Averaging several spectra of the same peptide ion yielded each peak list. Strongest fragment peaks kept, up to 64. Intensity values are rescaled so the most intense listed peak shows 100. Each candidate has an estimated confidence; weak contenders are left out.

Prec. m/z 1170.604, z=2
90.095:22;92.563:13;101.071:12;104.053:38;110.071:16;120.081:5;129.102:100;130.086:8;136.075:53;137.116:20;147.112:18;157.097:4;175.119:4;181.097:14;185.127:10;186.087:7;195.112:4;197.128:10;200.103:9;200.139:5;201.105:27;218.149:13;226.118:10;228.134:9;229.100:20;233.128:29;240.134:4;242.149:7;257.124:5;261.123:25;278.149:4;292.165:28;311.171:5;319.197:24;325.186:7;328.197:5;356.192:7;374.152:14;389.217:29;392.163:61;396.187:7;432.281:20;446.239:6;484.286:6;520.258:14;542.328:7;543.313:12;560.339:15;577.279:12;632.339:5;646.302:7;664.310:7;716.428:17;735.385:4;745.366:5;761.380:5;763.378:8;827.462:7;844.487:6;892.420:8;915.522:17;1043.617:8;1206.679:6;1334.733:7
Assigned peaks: 147.112 y1+ | 218.149 y2+ | 319.197 y3+ | 432.281 y4+ | 560.339 y5+ | 716.428 y7+ | 844.487 y8+ | 915.522 y9+ | 1043.617 y10+ | 1206.679 y11+ | 1334.733 y13+ | 229.100 b2+ | 392.163 b3+ | 520.258 b4+ | 577.279 b5+ | 664.310 b6+ | 763.378 b7+ | 892.420 b8+ | 129.102 y1-H2O+ | 130.086 y1-NH3+ | 200.139 y2-H2O+ | 542.328 y5-H2O+ | 543.313 y5-NH3+ | 827.462 y8-NH3+ | 374.152 b3-H2O+ | 646.302 b6-H2O+ | 745.366 b7-H2O+ | 201.105 a2+ | 735.385 a7+ | 157.097 int. GV | 186.087 int. QG | 200.103 int. AQ | 228.134 int. VQ | 233.128 int. PY-CO | 242.149 int. QL | 257.124 int. AQG | 261.123 int. PY | 292.165 int. YK | 328.197 int. KAQ | 356.192 int. AQGV | 389.217 int. PYK | 446.239 int. PYKG | 632.339 int. PYKGSV | 101.071 immonium Q | 104.053 immonium M | 136.075 immonium Y
Proposed peptides:
1. MPYKGSVENGAYKAQGVQLTAK (confident)
PTMs: none
Calculated mass: 2339.1944 Da
Share of listed intensity explained: 82%
Bonds covered: 18 of 21
Protein: Outer membrane protein A (ompA, P0A910)
Order taken from the database: M1-P2, G10-A11, G16-V17

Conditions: Taxonomy: Escherichia coli. How were the ions fragmented? By HCD.